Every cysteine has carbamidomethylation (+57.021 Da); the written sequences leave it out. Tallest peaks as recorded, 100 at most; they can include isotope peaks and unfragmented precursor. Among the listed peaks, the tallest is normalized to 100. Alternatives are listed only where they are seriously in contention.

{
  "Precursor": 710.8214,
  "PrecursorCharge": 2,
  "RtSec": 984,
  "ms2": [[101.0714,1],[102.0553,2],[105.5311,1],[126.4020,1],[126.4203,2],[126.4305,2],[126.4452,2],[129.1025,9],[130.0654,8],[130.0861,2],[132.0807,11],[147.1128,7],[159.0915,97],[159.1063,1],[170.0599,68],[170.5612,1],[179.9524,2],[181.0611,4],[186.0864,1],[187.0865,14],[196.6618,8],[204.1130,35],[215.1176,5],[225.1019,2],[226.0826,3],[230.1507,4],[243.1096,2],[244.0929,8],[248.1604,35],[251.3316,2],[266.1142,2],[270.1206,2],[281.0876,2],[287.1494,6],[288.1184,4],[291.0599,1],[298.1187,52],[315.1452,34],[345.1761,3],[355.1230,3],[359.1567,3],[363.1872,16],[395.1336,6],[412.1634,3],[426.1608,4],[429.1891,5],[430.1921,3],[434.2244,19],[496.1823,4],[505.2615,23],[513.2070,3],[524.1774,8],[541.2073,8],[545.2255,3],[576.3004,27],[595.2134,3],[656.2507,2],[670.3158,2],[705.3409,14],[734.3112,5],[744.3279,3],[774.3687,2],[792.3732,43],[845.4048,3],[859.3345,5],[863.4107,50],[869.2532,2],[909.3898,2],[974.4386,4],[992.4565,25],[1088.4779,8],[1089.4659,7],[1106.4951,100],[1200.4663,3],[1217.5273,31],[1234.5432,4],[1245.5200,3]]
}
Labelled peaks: 101.07 [imm(Q)]; 102.06 [imm(E)]; 129.10 [y1-H2O]; 130.09 [y1-NH3]; 147.11 [y1]; 159.09 [imm(W)]; 226.08 [int(NE-H2O)]; 230.15 [y2-H2O]; 243.11 [int(QN)]; 244.09 [int(NE)]; 248.16 [y2]; 287.15 [a2]; 288.12 [int(EAS)]; 298.12 [b2-NH3]; 315.15 [b2]; 345.18 [y3-H2O]; 359.16 [int(ASEA)]; 363.19 [y3]; 412.16 [b3-NH3]; 429.19 [b3]; 434.22 [y4]; 505.26 [y5]; 541.21 [b4-NH3]; 576.30 [y6]; 705.34 [y7]; 774.37 [y8-H2O]; 792.37 [y8]; 845.40 [y9-H2O]; 863.41 [y9]; 974.44 [y10-H2O]; 992.46 [y10]; 1088.48 [y11-H2O]; 1089.47 [y11-NH3]; 1106.50 [y11]; 1217.53 [y12-NH3]; 1234.54 [y12]
Proposed sequence: WQNEASEAAAN(deam)TK
Certainty: very high
Monoisotopic mass: 1419.6266 Da
Bonds covered: 12 of 12
Protein: Coatomer subunit gamma (SMACR_05435, A0A8S8ZPL8)
Order not shown by the fragments: none

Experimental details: The sample under study is from Sordaria macrospora. Recorded for this sample: strain: R19027 (wild type); genotype: wild type; genome: PRJNA391581; material: mycelium; time: 7 days; medium: BMM liquid medium; method: trypsin digestion, pH 8. Enzyme: trypsin.